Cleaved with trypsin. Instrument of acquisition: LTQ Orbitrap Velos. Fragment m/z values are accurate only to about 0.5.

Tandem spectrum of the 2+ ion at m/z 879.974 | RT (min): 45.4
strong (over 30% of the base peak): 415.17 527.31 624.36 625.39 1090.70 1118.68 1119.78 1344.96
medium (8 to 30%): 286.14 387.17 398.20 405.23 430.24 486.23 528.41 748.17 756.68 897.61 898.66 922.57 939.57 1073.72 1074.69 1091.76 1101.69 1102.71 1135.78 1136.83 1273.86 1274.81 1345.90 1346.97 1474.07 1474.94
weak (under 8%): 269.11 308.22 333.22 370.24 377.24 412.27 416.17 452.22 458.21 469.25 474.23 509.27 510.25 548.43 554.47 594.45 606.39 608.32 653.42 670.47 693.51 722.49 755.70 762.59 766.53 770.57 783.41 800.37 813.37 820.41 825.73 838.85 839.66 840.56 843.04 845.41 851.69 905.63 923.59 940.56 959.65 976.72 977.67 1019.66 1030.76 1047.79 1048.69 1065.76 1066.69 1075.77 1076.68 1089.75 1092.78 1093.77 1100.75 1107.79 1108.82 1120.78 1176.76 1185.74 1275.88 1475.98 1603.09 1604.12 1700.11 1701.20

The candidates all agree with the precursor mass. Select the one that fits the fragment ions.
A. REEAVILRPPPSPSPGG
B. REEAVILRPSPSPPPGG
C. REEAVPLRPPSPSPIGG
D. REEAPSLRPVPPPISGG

The peptide is REEAPSLRPVPPPISGG (D). b and y ions with a match: 8 for A, 9 for B, 10 for C and 20 for D.

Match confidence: 0.99
Assignments: b2-17 269.11, b2 286.14, y4 333.22, a3 387.17, b3-17 398.20, y5-18 412.27, b3 415.17, b3 iso1 416.17, y5 430.24, a4 458.21, b4-17 469.25, b4 486.23, y6-18 509.27, y6 527.31, y6 iso1 528.41, y7-18 606.39, y7 624.36, y7 iso1 625.39, b6-17 653.42, b6 670.47, b7-17 766.53, b7 783.41, y9 820.41, b8-17 922.57, b8-17 iso1 923.59, b8 939.57, b8 iso1 940.56, y10-17 959.65, y10 976.72, y10 iso1 977.67, b9-17 1019.66, y11 1089.75, b10-17 1118.68, b10-17 iso1 1119.78, b10 1135.78, y12 1176.76, y13 1273.86, y13 iso1 1274.81, y14 1344.96, y14 iso1 1345.90, y15 1474.07